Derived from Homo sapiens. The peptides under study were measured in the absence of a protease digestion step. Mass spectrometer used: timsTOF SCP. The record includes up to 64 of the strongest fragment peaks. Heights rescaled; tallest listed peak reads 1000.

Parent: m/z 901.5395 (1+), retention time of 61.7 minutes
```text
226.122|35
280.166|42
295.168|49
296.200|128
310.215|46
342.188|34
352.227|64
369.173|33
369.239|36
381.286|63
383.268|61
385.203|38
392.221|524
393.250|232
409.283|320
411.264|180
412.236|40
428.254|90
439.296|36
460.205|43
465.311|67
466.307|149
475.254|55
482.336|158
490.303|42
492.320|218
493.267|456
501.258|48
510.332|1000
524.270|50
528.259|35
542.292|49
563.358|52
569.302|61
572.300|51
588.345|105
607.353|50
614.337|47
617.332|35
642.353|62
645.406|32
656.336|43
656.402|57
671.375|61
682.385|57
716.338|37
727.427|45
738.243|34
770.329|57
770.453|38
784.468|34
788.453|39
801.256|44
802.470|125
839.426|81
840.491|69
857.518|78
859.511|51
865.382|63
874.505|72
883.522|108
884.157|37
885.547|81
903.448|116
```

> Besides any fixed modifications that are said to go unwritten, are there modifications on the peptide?
Modifications to report: none.

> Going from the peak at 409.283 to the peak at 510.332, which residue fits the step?
Measured gap 101.049 versus residue mass 101.048: a match to threonine (T).

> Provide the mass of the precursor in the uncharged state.
900.532 Da [(m/z − 1.00728) × 1].

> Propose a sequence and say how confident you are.
VPVITPYL
Est. probability: 0.99

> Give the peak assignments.
y2+ 295.17
b3+ 296.20
internal PVI 310.22
a4+ 381.29
y3+ 392.22
b4+ 409.28
internal PVIT 411.26
y4-H2O+ 475.25
a5+ 482.34
b5-H2O+ 492.32
y4+ 493.27
b5+ 510.33
y5-H2O+ 588.35
internal PVITPY 671.38
b7+ 770.45
y7-H2O+ 784.47
y7+ 802.47
parent-H2O+ 883.52